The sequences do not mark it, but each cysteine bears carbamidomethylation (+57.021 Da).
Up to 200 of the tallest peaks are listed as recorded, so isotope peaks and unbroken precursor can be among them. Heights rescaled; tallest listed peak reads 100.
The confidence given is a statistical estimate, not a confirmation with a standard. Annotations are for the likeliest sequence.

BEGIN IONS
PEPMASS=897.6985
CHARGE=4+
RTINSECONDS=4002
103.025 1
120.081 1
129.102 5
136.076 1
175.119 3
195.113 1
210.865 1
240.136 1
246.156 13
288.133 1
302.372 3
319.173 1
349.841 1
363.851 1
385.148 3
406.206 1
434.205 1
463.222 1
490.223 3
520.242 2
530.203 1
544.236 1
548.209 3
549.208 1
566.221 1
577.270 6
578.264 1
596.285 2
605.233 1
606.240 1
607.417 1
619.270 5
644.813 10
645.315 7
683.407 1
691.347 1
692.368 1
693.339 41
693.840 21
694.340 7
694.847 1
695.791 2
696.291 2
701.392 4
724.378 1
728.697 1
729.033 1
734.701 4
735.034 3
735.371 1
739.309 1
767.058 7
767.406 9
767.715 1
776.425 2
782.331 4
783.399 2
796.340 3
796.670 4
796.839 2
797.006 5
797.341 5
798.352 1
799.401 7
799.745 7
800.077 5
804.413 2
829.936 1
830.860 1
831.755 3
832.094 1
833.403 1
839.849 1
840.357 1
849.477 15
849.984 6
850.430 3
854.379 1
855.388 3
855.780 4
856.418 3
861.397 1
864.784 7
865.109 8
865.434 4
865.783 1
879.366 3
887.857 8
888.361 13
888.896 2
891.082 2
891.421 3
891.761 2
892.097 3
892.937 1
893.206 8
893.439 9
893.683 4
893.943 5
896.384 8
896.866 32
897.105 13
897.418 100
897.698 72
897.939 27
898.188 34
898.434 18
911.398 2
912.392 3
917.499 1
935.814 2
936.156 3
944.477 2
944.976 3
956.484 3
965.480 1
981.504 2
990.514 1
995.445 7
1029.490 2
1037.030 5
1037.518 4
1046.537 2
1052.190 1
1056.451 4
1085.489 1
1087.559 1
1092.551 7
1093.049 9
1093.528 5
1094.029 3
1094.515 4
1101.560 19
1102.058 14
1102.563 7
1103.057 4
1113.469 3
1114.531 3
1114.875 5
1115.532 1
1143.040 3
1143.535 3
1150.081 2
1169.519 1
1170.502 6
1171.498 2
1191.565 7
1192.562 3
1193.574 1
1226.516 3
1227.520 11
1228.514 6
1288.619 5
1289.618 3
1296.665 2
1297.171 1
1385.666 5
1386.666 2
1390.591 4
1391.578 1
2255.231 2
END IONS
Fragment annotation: {"120.081": "imm. F", "136.076": "imm. Y", "175.119": "y1", "195.113": "int PP", "246.156": "y2", "288.133": "b3-H2O", "406.206": "a4", "434.205": "b4", "490.223": "y4", "596.285": "y10++", "619.270": "y5", "644.813": "y11++", "645.315": "y11++ isotope", "691.347": "b6", "693.339": "y12++", "693.840": "y12++ isotope", "694.340": "y12++ 2nd isotope", "694.847": "y12++ 3rd isotope", "701.392": "b12++", "734.701": "b19+++", "735.034": "b19+++ isotope", "735.371": "b19+++ 2nd isotope", "767.058": "b20+++", "776.425": "a7", "782.331": "y6", "799.401": "b21+++", "804.413": "b7", "829.936": "b14++", "831.755": "b22+++", "832.094": "b22+++ isotope", "850.430": "y15++", "864.784": "b23+++", "892.937": "prec-H2O++++", "893.206": "prec-NH3++++", "917.499": "b8", "935.814": "b25+++", "936.156": "b25+++ isotope", "944.477": "b16++", "944.976": "b16++ isotope", "995.445": "y8", "1029.490": "y18++", "1037.030": "b18++", "1046.537": "b9", "1092.551": "b19-H2O++", "1093.049": "b19-H2O++ isotope", "1094.515": "y9", "1101.560": "b19++", "1102.058": "b19++ isotope", "1102.563": "b19++ 2nd isotope", "1103.057": "b19++ 3rd isotope", "1114.531": "b29+++", "1114.875": "b29+++ isotope", "1143.040": "y20++", "1143.535": "y20++ isotope", "1150.081": "b20++", "1191.565": "y10", "1192.562": "y10 isotope", "1193.574": "y10 2nd isotope", "1288.619": "y11", "1289.618": "y11 isotope", "1296.665": "b23++", "1297.171": "b23++ isotope", "1385.666": "y12", "1386.666": "y12 isotope"}
Peptide matches: {"FSAQKELLEQKVQENDGKEPPPVVNYEEDAR via the M+1 peak": 0.90}
Mods: none
Elemental formula: C156H244N42O55
Intensity explained: 35%
From protein: Tyrosine-protein kinase Fer (FER, P16591)
Protein's organism: Homo sapiens
Measured neutral mass: 3586.765 Da (M+1 peak)
Order not shown by the fragments: F1-Q4, K5-E6, Q10-K11, N15-D16, G17-K18, V24-N25, E28-D29

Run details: Derived from Homo sapiens. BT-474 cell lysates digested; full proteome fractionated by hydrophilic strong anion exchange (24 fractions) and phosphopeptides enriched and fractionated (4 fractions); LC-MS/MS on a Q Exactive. Sample details: material: cultured breast cancer cells. Protease: trypsin. The technique used to fragment the peptides was HCD.